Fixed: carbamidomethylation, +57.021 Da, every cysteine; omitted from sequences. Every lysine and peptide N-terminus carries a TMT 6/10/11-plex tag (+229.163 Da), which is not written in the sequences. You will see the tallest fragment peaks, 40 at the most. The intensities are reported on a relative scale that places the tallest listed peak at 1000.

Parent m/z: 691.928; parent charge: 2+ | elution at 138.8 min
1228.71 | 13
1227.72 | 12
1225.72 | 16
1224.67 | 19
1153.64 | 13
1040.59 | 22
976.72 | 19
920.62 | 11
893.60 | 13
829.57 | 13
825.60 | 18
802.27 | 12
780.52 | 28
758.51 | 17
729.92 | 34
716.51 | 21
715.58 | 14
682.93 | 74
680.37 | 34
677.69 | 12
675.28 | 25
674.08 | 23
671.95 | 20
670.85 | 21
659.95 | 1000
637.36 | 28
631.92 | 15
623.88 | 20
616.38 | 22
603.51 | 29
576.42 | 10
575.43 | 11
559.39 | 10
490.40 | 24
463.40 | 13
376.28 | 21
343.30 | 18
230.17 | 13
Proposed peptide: LFIGM(+15.99)ISK, 99%
Modified residues: oxidation on M5; Chemical formula: C59[13C]8H113N11[15N]2O15S; Bond coverage: 5 of 7; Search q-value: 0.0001; Source protein: CUGBP Elav-like family member 1 (CELF1, Q92879); Observed mass: 1381.841 Da; Residues whose order the peaks leave open: G4-I6
Assignments: prec-H2O(2+) (682.93); b3 (603.51); y5 (780.52); b2 (490.40); y7 (1040.59); y1 (376.28); b1 (343.30); b6 (920.62)

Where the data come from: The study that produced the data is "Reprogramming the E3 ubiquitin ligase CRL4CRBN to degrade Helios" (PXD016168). Biological source: Homo sapiens. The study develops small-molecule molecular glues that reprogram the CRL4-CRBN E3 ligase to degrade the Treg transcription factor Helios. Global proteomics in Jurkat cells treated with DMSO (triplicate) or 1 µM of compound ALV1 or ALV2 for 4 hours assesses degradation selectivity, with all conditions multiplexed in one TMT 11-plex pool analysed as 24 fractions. The sample: run type: fraction series; strain: Jurkat; material: cells; health: T-cell acute lymphoblastic leukemia cell line; time: 4 hours; tmt channels: vehicle (DMSO) x3, ALV1 1 µM, ALV2 1 µM; fraction: 10. Digest: trypsin. Instrument = Orbitrap Fusion Lumos; fragmentation = CID. Fragment m/z values are accurate only to about 0.5.